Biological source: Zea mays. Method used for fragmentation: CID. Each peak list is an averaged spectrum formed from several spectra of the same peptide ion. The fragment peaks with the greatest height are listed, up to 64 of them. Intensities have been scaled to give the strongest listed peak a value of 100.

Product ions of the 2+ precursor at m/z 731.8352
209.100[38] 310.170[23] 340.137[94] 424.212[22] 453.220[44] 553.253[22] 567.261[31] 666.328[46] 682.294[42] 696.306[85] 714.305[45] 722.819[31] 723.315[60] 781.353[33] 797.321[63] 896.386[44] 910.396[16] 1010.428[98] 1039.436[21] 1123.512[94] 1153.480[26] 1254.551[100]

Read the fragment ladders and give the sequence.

A precursor at m/z 731.8352 with charge 2+ means a neutral mass of 1461.656 Da.

y ladder, starting at 19.018 for water plus a proton, read from the C-terminus:
y2 310.170: +291.152 = a gap that may be K + Y (this step gives no order)
y3 424.212: +114.042 = N
y4 553.253: +129.041 = E
y5 682.294: +129.041 = E
y6 797.321: +115.027 = D
y7 896.386: +99.065 = V
y8 1010.428: +114.042 = N
y9 1123.512: +113.084 = L/I
y10 1254.551: +131.039 = M
Delta mass, final y ion to intact peptide (MH+): 208.11 = a gap that may be A + H (this step gives no order)

Take a proton (1.007) as the start and read the b series from the N-terminus:
b2 209.100: +208.093 = a gap that may be A + H (this step gives no order)
b3 340.137: +131.037 = M
b4 453.220: +113.083 = L/I
b5 567.261: +114.041 = N
b6 666.328: +99.067 = V
b7 781.353: +115.025 = D
b8 910.396: +129.043 = E
b9 1039.436: +129.040 = E
b10 1153.480: +114.044 = N
From the end of the b ladder to the whole peptide (MH+, less water): 291.17 = a gap that may be K + Y (this step gives no order)

What the steps support is <208.093>MLNVDEEN<291.152>; they leave the rest open. Mass does not tell L from I, so L stands for either.

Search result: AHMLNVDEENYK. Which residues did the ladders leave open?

AH accounts for the 208.093 gap (calc. 208.096).
YK accounts for the 291.152 gap (calc. 291.158).
Peptide mass: 1461.656 Da (calculated).

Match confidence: 0.99
Peak assignments: [(209.100, "b2"), (310.170, "y2"), (340.137, "b3"), (424.212, "y3"), (453.220, "b4"), (553.253, "y4"), (567.261, "b5"), (666.328, "b6"), (682.294, "y5"), (696.306, "y11++"), (722.819, "parent-H2O++"), (723.315, "parent-NH3++"), (781.353, "b7"), (797.321, "y6"), (896.386, "y7"), (910.396, "b8"), (1010.428, "y8"), (1039.436, "b9"), (1123.512, "y9"), (1153.480, "b10"), (1254.551, "y10")]